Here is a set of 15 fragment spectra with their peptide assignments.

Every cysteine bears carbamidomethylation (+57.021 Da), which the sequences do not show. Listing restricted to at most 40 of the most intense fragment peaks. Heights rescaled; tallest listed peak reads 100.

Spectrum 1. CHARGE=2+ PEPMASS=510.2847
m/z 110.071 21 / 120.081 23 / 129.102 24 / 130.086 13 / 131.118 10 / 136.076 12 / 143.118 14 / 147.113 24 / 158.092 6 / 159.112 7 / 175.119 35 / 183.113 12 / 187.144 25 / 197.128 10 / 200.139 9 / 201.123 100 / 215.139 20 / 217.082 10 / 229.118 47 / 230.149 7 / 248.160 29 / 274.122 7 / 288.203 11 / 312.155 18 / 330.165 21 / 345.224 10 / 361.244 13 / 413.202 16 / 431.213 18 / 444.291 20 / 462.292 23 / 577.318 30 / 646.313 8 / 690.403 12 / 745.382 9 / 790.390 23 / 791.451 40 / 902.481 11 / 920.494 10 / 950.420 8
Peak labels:
147.113	y1+
248.160	y2+
361.244	y3+
462.292	y4+
577.318	y5+
690.403	y6+
791.451	y7+
920.494	y8+
229.118	b2+
330.165	b3+
129.102	y1-H2O+
130.086	y1-NH3+
230.149	y2-H2O+
902.481	y8-H2O+
312.155	b3-H2O+
201.123	a2+
187.144	internal TI-CO
197.128	internal TI-H2O
215.139	internal TI
217.082	internal DT
431.213	internal TIDT
Top hit: VETIDTLTK
P(correct): 0.99
Alternative assignments: nothing close

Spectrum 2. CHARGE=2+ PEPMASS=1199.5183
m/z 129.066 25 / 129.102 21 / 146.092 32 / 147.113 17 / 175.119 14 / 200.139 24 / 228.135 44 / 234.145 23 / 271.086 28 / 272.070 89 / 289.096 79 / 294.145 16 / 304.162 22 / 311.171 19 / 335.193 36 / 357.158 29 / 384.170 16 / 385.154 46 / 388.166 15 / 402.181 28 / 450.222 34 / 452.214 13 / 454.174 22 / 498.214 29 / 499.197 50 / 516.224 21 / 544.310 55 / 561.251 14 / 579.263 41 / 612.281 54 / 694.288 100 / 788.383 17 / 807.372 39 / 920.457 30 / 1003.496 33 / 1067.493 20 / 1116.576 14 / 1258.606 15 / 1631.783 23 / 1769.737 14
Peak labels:
147.113	y1+
234.145	y2+
335.193	y3+
450.222	y4+
579.263	y5+
694.288	y6+
807.372	y7+
920.457	y8+
1067.493	y9+
1769.737	y15+
289.096	b2+
402.181	b3+
516.224	b4+
129.102	y1-H2O+
561.251	y5-H2O+
1003.496	y9-CH4SO+
1116.576	y10-CH4SO+
271.086	b2-H2O+
272.070	b2-NH3+
384.170	b3-H2O+
385.154	b3-NH3+
498.214	b4-H2O+
499.197	b4-NH3+
612.281	b5-NH3+
200.139	internal IN-CO
228.135	internal IN
388.166	internal CIN
Top hit: QCINIEDDDDIM[Oxidation]LIDEDTSK
P(correct): 0.99
Alternative assignments: nothing close

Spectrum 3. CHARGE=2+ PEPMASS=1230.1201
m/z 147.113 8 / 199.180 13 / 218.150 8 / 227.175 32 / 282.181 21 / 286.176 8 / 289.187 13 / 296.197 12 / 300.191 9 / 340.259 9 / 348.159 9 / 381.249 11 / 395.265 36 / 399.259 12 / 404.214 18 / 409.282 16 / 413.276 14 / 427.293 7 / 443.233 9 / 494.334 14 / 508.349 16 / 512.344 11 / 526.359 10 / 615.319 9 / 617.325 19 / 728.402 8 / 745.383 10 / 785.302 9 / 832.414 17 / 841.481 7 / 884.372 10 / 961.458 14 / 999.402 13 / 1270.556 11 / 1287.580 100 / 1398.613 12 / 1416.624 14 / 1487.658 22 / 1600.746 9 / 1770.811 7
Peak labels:
147.113	y1+
218.150	y2+
289.187	y3+
404.214	y4+
617.325	y6+
745.383	y8+
832.414	y9+
961.458	y10+
1287.580	y13+
1416.624	y14+
1487.658	y15+
1600.746	y16+
227.175	b2+
340.259	b3+
427.293	b4+
526.359	b5+
1270.556	y13-NH3+
1398.613	y14-H2O+
1770.811	y18-CH4SO+
409.282	b4-H2O+
508.349	b5-H2O+
841.481	b8-H2O+
199.180	a2+
282.181	internal LSV-H2O
286.176	internal SVV
300.191	internal LSV
348.159	internal SM[Oxidation]L
399.259	internal LSVV
413.276	internal LLSV
Top hit: ILLSVVSM[Oxidation]LAEPNDESGANVDAAK
P(correct): 0.99
Alternative assignments: nothing close

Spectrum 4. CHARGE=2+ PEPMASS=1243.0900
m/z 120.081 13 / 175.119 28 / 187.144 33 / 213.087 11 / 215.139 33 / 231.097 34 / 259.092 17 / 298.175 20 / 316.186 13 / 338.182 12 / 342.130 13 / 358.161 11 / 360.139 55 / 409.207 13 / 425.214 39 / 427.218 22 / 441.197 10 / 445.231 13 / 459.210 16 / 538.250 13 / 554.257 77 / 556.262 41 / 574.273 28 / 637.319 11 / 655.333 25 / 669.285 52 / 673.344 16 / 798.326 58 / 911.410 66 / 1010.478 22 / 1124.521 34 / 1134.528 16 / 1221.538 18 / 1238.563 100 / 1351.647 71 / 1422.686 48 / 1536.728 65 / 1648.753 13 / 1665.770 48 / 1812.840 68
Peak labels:
175.119	y1+
338.182	y2+
425.214	y3+
554.257	y4+
669.285	y5+
798.326	y6+
911.410	y7+
1010.478	y8+
1124.521	y9+
1238.563	y10+
1351.647	y11+
1422.686	y12+
1536.728	y13+
1665.770	y14+
1812.840	y15+
215.139	b2+
316.186	b3+
445.231	b4+
574.273	b5+
673.344	b6+
1134.528	b10+
1221.538	y10-NH3+
1648.753	y14-NH3+
298.175	b3-H2O+
427.218	b4-H2O+
556.262	b5-H2O+
655.333	b6-H2O+
187.144	a2+
213.087	internal TE-H2O
231.097	internal TE
259.092	internal EE
342.130	internal TEE-H2O
358.161	internal EEV
360.139	internal TEE
459.210	internal TEEV
120.081	imm F
Top hit: TLTEEVFENAINNVIEDESYR
P(correct): 0.99
Alternative assignments: nothing close

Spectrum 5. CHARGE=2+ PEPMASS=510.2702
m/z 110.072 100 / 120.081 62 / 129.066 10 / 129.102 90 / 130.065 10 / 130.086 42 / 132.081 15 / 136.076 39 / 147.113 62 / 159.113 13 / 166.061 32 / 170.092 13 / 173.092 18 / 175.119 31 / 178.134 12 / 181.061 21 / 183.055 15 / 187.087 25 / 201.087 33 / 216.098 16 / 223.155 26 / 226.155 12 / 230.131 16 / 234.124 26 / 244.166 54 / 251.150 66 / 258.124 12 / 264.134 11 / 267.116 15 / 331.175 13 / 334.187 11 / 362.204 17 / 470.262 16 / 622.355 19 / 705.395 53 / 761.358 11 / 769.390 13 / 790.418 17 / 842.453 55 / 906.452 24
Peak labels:
147.113	y1+
362.204	y4+
622.355	y6+
769.390	y7+
906.452	y8+
251.150	b2+
129.102	y1-H2O+
130.086	y1-NH3+
173.092	y4-NH3++
705.395	y7-CH4SO+
842.453	y8-CH4SO+
334.187	b3-CH4SO+
223.155	a2+
216.098	internal GGT
110.072	imm H
120.081	imm F
Top hit: LHM[Oxidation]LFGGTK
P(correct): 0.99
Alternative assignments: nothing close

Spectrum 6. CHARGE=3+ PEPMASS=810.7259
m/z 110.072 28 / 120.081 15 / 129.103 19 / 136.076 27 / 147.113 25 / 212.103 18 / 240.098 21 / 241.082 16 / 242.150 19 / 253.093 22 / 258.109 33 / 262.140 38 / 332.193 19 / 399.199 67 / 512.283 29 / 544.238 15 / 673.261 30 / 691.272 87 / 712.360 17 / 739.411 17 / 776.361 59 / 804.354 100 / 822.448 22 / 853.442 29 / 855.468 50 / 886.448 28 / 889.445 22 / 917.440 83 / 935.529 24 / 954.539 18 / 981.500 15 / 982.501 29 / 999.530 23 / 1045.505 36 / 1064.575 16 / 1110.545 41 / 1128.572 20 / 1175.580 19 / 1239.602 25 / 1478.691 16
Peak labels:
147.113	y1+
262.140	y2+
399.199	y3+
512.283	y4+
739.411	y6+
886.448	y7+
999.530	y8+
1128.572	y9+
544.238	b4+
691.272	b5+
804.354	b6+
917.440	b7+
1045.505	b8+
129.103	y1-H2O+
822.448	y7-CH4SO+
935.529	y8-CH4SO+
982.501	y8-NH3+
1064.575	y9-CH4SO+
1239.602	y10-NH3+
673.261	b5-H2O+
853.442	b7-CH4SO+
981.500	b8-CH4SO+
1110.545	b9-CH4SO+
776.361	a6+
889.445	a7+
240.098	internal QE-H2O
242.150	internal LQ
253.093	internal HD
258.109	internal QE
110.072	imm H
Top hit: EREEM[Oxidation]ILQEQELM[Oxidation]NLLHDK
P(correct): 0.99
Alternative assignments: nothing close

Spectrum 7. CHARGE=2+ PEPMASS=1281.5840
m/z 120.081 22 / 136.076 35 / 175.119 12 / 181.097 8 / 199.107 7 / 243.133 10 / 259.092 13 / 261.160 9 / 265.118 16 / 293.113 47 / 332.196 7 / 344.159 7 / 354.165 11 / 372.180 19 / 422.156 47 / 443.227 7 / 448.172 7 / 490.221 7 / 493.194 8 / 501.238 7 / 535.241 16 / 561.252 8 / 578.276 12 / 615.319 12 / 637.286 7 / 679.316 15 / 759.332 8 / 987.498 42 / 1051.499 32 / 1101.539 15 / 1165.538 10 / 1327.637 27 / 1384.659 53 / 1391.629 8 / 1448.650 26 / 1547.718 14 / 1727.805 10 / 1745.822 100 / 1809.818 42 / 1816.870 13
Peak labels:
175.119	y1+
578.276	y4+
679.316	y5+
1051.499	y8+
1165.538	y9+
1391.629	y11+
1448.650	y12+
1809.818	y15+
293.113	b2+
422.156	b3+
535.241	b4+
615.319	y5-CH4SO+
987.498	y8-CH4SO+
1101.539	y9-CH4SO+
1327.637	y11-CH4SO+
1384.659	y12-CH4SO+
1547.718	y13-CH4SO+
1745.822	y15-CH4SO+
1816.870	y16-CH4SO+
265.118	a2+
181.097	internal PT-H2O
199.107	internal PT
243.133	internal EL
259.092	internal EE
261.160	internal LF
332.196	internal LFA
120.081	imm F
136.076	imm Y
Top hit: YEELFAPTYGPENPFQTQQM[Oxidation]R
P(correct): 0.99
Alternative assignments: nothing close

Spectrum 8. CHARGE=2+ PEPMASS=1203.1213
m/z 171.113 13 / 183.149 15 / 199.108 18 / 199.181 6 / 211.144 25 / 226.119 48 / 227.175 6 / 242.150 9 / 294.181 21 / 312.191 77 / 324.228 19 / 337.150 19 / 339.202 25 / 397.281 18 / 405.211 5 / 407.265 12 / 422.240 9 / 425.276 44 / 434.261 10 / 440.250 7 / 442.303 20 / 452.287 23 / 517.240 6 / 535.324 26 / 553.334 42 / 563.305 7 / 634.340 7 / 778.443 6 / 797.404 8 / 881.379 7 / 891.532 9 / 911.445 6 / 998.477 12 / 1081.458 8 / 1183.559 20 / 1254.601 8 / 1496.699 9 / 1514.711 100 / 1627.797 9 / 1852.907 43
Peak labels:
434.261	y4+
563.305	y5+
634.340	y6+
797.404	y7+
911.445	y8+
998.477	y9+
1183.559	y11+
1254.601	y12+
1514.711	y14+
1627.797	y15+
1852.907	y17+
199.108	b2+
312.191	b3+
425.276	b4+
553.334	b5+
778.443	b7+
891.532	b8+
1496.699	y14-H2O+
294.181	b3-H2O+
407.265	b4-H2O+
535.324	b5-H2O+
171.113	a2+
397.281	a4+
183.149	internal PL-CO
199.181	internal LL-CO
211.144	internal PL
226.119	internal QP
227.175	internal LL
242.150	internal LQ
324.228	internal PLL
339.202	internal LQP
452.287	internal PLLQ
517.240	internal PYAGQ
Top hit: TPLLQPQIPYAGQSNYAESTVK
P(correct): 0.99
Alternative assignments: nothing close

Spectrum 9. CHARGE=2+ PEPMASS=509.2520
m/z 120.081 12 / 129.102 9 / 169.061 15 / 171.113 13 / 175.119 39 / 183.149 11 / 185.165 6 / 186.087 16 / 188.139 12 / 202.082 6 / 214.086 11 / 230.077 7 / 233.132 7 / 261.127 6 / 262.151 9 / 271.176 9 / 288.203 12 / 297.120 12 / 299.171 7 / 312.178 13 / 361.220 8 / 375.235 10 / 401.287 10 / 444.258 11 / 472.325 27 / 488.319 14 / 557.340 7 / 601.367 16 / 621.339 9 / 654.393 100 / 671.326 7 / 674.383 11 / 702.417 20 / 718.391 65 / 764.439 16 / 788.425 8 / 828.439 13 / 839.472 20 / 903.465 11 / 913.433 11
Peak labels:
175.119	y1+
262.151	y2+
375.235	y3+
488.319	y4+
674.383	y6+
788.425	y7+
230.077	b2+
202.082	a2+
Top hit: NDNGELLSR
P(correct): 0.99
Alternative assignments: nothing close

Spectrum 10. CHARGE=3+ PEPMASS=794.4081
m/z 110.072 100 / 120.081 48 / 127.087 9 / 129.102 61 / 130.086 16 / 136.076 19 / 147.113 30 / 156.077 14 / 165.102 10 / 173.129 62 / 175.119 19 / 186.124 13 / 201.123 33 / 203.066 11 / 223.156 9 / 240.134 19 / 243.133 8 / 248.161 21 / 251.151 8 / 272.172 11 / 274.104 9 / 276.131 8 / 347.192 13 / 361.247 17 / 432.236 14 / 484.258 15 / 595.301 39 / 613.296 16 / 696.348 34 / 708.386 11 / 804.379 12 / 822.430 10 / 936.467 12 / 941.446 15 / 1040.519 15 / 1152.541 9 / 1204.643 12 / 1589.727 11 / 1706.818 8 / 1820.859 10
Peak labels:
147.113	y1+
248.161	y2+
361.247	y3+
1204.643	y11+
201.123	b2+
941.446	b9+
1040.519	b10+
804.379	b15++
1706.818	b16+
1820.859	b17+
129.102	y1-H2O+
130.086	y1-NH3+
1589.727	b15-H2O+
173.129	a2+
110.072	imm H
120.081	imm F
Top hit: SIFQGHAAEVHSIDDVNTVLTK
P(correct): 0.90
Alternative assignments: nothing close

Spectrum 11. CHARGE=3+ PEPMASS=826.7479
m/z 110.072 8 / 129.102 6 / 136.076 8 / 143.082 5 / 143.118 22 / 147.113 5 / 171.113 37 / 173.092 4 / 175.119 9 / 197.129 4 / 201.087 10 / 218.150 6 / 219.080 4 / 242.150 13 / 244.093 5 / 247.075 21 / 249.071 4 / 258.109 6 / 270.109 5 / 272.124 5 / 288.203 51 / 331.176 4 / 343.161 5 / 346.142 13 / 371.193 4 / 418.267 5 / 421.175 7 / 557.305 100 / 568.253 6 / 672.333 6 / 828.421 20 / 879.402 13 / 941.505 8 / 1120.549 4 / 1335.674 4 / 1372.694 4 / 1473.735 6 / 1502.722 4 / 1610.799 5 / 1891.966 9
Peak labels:
175.119	y1+
288.203	y2+
557.305	y5+
672.333	y6+
828.421	y8+
941.505	y9+
1372.694	y13+
1473.735	y14+
1610.799	y15+
1891.966	y18+
171.113	b2+
242.150	b3+
371.193	b4+
143.118	a2+
143.082	internal AA
173.092	internal AE-CO
201.087	internal AE
270.109	internal DPG
272.124	internal AAE
110.072	imm H
Top hit: VAAESEPALHTCASLLGVDPGDLR
P(correct): 0.99
Alternative assignments: nothing close

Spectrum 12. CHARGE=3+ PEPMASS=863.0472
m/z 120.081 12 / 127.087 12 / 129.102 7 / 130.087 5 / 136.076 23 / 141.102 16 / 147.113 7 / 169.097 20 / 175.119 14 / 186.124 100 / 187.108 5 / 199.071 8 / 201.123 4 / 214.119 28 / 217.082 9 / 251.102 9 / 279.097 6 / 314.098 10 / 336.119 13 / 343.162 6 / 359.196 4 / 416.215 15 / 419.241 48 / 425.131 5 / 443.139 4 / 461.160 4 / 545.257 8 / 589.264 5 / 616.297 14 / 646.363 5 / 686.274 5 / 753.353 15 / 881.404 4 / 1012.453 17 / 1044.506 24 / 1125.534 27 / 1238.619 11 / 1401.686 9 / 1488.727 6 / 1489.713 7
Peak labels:
147.113	y1+
359.196	y3+
416.215	y4+
545.257	y5+
616.297	y6+
753.353	y7+
881.404	y8+
1012.453	y9+
1125.534	y10+
1238.619	y11+
1401.686	y12+
1488.727	y13+
214.119	b2+
343.162	b3+
129.102	y1-H2O+
130.087	y1-NH3+
186.124	a2+
199.071	internal SE-H2O
217.082	internal SE
251.102	internal YS
279.097	internal DY
120.081	imm F
136.076	imm Y
Top hit: NVEDSEFDYSYILMQHAEGPDK
P(correct): 0.99
Alternative assignments: nothing close

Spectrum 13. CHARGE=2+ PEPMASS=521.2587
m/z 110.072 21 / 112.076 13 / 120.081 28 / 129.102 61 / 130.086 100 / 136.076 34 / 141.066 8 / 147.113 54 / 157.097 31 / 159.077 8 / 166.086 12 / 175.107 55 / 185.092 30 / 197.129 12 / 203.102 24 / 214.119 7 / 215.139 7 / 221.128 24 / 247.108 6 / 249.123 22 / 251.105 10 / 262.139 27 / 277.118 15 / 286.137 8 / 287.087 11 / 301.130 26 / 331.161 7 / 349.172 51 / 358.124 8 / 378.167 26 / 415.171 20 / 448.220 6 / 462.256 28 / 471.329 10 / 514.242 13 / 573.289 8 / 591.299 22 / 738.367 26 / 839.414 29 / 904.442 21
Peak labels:
147.113	y1+
262.139	y2+
349.172	y3+
462.256	y4+
591.299	y5+
738.367	y6+
839.414	y7+
203.102	b2+
129.102	y1-H2O+
130.086	y1-NH3+
331.161	y3-H2O+
573.289	y5-H2O+
185.092	b2-H2O+
286.137	b3-H2O+
175.107	a2+
221.128	internal TF-CO
249.123	internal TF
277.118	internal FE
378.167	internal TFE
120.081	imm F
Top hit: TTTFEISDK
P(correct): 0.99
Alternative assignments: nothing close

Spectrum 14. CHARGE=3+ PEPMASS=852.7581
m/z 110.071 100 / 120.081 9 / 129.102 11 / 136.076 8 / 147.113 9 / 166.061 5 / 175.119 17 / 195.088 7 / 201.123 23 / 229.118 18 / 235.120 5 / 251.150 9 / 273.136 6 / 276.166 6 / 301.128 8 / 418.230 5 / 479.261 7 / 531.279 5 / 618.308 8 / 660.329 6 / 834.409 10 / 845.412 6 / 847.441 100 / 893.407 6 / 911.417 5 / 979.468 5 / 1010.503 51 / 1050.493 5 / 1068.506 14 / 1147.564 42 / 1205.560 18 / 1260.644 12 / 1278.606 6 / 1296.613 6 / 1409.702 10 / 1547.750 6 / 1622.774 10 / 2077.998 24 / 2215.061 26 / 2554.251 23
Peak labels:
175.119	y1+
847.441	y7+
1010.503	y8+
1147.564	y9+
1260.644	y10+
2077.998	y19+
2215.061	y20+
229.118	b2+
479.261	b4+
911.417	b9+
1296.613	b13+
1409.702	b14+
893.407	b9-H2O+
1278.606	b13-H2O+
201.123	a2+
195.088	internal HG
251.150	internal IH
273.136	internal HY-CO
301.128	internal HY
110.071	imm H
120.081	imm F
136.076	imm Y
Top hit: DIIHGSNSSLNSALHYPNNFTVR
P(correct): 0.90
Alternative assignments: nothing close

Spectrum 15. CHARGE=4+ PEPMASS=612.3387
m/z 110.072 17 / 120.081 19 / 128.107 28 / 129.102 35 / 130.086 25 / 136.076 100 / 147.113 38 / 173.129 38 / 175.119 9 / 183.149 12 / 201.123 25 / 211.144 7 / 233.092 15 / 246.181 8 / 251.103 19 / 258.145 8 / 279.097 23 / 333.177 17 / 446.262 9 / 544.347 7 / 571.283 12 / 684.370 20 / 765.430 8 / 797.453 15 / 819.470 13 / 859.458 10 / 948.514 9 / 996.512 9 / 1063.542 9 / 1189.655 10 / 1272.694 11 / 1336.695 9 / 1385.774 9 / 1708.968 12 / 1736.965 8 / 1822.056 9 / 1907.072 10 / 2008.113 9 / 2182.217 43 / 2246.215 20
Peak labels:
147.113	y1+
333.177	y3+
446.262	y4+
1189.655	y11+
1336.695	y12+
2246.215	y20+
201.123	b2+
129.102	y1-H2O+
130.086	y1-NH3+
258.145	y2-H2O+
1272.694	y12-CH4SO+
1385.774	y13-CH4SO+
2182.217	y20-CH4SO+
173.129	a2+
571.283	internal PTRSE
684.370	internal PTRSEI
Top hit: VTPTRSEIIIM[Oxidation]ATRTQSVLGEK
P(correct): 0.90
Alternative assignments: nothing close

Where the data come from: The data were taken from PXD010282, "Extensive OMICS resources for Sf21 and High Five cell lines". Species in the dataset: Spodoptera frugiperda and Trichoplusia ni. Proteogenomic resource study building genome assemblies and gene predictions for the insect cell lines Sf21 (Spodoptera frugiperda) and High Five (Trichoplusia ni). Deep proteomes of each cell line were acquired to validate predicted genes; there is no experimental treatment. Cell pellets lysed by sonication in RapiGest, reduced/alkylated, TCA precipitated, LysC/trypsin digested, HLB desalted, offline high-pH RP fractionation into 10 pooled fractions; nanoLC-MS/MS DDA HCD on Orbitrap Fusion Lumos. Peptides were generated by digestion with trypsin. Multiply charged fragments may be listed at their singly charged m/z, since the data were charge-deconvoluted.